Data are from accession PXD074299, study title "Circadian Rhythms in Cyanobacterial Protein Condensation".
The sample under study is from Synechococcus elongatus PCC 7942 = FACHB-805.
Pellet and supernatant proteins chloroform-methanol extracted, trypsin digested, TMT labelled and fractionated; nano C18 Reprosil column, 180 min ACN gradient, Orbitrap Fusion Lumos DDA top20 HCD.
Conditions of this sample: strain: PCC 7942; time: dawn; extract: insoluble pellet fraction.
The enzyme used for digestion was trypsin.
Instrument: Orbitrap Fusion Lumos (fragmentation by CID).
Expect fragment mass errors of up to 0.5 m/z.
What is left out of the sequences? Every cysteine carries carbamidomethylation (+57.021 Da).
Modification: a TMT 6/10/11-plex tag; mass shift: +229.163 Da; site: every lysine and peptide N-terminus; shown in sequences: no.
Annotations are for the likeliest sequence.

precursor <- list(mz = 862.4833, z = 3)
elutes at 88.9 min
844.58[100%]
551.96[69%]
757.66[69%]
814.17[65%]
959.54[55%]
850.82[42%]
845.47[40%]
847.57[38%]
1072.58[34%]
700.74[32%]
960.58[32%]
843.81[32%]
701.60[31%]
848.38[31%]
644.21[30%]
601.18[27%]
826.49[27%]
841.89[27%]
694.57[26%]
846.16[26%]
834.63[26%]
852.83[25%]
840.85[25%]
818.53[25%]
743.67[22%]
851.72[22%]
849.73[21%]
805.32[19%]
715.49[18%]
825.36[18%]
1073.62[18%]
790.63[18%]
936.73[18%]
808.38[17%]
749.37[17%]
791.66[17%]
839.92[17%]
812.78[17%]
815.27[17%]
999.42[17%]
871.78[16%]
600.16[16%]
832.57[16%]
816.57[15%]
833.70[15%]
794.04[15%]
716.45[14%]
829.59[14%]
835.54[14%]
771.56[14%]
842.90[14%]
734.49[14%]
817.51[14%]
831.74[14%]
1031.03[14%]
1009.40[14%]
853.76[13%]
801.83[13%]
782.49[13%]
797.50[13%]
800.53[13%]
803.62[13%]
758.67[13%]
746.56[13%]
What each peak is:
551.96 b9++
644.21 b11++ or y6
700.74 b12++
715.49 y7
757.66 b13++
814.17 b14++
844.58 y8
845.47 y8 13C
871.78 b15++
959.54 y9
960.58 y9 13C
1072.58 y10
1073.62 y10 13C
Best candidate: RTPGFAGADLANLLN(deam)EAAILTAR (confidence 30%); another sequence or form (confidence 70%)